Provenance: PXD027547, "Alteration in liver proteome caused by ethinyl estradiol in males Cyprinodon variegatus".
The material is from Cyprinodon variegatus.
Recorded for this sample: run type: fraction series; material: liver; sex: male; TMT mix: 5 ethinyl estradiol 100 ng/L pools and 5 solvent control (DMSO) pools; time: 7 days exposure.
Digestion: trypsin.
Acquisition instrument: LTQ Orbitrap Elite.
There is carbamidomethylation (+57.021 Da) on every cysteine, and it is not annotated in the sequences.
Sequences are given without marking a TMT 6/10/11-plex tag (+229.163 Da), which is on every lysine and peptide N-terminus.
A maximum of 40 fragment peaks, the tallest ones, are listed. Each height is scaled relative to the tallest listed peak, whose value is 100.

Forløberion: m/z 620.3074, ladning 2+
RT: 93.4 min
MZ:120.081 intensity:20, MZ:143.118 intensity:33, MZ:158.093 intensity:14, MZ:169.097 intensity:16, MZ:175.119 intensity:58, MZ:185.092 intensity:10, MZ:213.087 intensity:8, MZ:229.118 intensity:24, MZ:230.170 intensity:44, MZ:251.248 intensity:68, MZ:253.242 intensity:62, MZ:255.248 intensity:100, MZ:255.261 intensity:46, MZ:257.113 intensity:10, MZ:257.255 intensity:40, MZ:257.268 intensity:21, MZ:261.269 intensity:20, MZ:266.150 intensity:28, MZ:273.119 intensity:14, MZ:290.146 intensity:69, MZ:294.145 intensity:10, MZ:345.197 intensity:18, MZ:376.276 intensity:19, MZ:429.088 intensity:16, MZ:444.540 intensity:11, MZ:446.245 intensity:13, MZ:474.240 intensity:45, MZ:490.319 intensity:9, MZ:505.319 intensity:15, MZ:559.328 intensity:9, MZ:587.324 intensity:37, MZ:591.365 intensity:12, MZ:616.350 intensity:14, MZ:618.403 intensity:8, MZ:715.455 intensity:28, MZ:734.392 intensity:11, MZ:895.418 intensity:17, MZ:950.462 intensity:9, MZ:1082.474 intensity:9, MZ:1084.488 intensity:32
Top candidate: DELFTDDR (prob. 0.99)
Molecular formula: C50[13C]4H83N12[15N]O20
Calculated mass: 1238.5982 Da
Mass error: +1.7 ppm
Explained intensity: 36%
Backbone bonds with an ion: 6 of 7
From protein: Carnitine O-palmitoyltransferase 2, mitochondrial (A0A3Q2CFS4)
Position in protein: 242-249
Precursor neutral mass: 1238.600 Da
Order not fixed by the main ion series: T5-D6
Annotation:
- y1 +R, 175.119
- y2 +D, 290.146
- y7, 895.418
- b1 +D, 345.197
- b2 +E, 474.240
- b3 +L, 587.324
- b4 +F, 734.392
- b6 +TD, 950.462
- y1-NH3, 158.093
- y2-NH3, 273.119
- a2, 446.245
- a3, 559.328
- imm. F, 120.081
- intact tag, 230.170